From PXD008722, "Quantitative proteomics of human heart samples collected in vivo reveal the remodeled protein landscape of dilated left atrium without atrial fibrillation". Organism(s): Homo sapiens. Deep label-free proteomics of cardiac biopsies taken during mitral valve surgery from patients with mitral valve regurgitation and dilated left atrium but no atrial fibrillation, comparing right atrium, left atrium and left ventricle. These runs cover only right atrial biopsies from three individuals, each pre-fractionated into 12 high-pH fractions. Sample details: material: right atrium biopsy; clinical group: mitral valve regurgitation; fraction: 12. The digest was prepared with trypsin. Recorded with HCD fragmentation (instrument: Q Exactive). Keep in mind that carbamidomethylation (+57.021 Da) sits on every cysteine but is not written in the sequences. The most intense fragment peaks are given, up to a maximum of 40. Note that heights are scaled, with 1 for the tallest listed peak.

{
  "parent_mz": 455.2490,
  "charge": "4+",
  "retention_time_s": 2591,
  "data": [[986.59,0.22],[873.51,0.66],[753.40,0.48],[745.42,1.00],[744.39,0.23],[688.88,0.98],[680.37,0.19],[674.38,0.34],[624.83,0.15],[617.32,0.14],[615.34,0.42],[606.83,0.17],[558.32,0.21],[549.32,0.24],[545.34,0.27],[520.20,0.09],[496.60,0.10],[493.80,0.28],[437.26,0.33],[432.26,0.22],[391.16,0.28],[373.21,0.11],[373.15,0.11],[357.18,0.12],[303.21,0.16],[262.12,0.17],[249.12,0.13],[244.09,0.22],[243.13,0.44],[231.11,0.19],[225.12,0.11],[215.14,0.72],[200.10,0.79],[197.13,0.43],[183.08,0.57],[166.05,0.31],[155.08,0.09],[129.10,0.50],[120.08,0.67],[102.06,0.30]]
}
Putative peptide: AQLEFNQ[Deamidated]IKAEIERK [0.90]; or AQLEFN[Deamidated]QIKAEIERK [0.10]
Too few site-determining ions to place the modification firmly.
Modifications: deamidation on Q7
Molecular formula: C80H132N22O26
Theoretical neutral mass: 1816.9683 Da
Explained intensity: 88%
Cleavages seen: 12 of 14
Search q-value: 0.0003
Order not fixed by the main ion series: A1-Q2, R14-K15
What each peak is, taking the likeliest candidate: 745.42 y6, 688.88 y11++, 200.10 b2, 215.14 internal LE-CO, 120.08 imm. F, 873.51 y7, 183.08 b2-NH3, 129.10 y1-H2O, 753.40 y12++, 243.13 internal LE, 615.34 y10++, 674.38 y5, 437.26 y7++, 102.06 imm. E, 391.16 internal EFN, 493.80 y8++, 545.34 y4, 549.32 y9-H2O++, 744.39 y12-H2O++, 244.09 internal NQ[Deamidated], 986.59 y8, 432.26 y3, 558.32 y9++, 680.37 y11-NH3++, 262.12 internal FN, 606.83 y10-NH3++, 303.21 y2, 357.18 internal NQ[Deamidated]I, 225.12 internal LE-H2O, 373.15 internal EFN-H2O, 373.21 y6++, 520.20 internal EFNQ[Deamidated]